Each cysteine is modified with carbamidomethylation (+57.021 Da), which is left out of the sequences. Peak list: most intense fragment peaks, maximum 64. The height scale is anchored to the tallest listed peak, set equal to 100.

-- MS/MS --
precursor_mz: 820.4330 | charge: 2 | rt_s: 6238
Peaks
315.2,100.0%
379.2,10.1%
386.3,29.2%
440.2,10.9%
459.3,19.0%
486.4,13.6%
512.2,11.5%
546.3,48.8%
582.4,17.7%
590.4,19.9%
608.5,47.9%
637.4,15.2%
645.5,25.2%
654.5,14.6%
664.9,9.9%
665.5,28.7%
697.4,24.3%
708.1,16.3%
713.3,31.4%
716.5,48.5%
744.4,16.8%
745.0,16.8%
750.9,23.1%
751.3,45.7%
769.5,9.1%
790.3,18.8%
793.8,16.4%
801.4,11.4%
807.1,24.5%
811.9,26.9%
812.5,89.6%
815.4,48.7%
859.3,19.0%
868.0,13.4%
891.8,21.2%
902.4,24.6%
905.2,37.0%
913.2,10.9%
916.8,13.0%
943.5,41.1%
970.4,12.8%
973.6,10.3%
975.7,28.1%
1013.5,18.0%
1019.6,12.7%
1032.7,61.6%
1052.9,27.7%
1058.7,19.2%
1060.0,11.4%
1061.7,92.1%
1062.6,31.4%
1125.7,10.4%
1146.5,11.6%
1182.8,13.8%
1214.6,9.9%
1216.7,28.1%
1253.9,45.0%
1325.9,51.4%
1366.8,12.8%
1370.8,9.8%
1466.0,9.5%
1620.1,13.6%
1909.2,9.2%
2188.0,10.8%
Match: GPVAVALGYDDPVAPAK - 0.99
Modified residues: none; Chemical formula: C75H118N18O23; Theoretical neutral mass: 1638.8617 Da; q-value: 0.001; From protein: Large ribosomal subunit protein uL10 (rplJ, A0A975BHY6); Protein's organism: Desulfonema magnum; Precursor neutral mass: 1638.851 Da; Order not fixed by the main ion series: G1-V5, A6-L7, P12-V13, P15-K17
Interpreted peaks:
y3 315.2
y4 386.3
y6 582.4
b7-H2O 590.4
b7 608.5
a8 637.4
b8 665.5
y7 697.4
y8 812.5
b10 943.5
y9 975.7
y10 1032.7
b11 1058.7
y12 1216.7
b14 1325.9

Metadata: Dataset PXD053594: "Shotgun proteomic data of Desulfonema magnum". Organism of origin: Desulfonema magnum str. Montpellier. Experimental condition: material: cells; medium: fumarate; extract: whole-cell lysate, in-solution tryptic digest (shotgun). The protease used was trypsin. Measured on Bruker Daltonics amaZon series. Fragment m/z values are accurate only to about 0.5.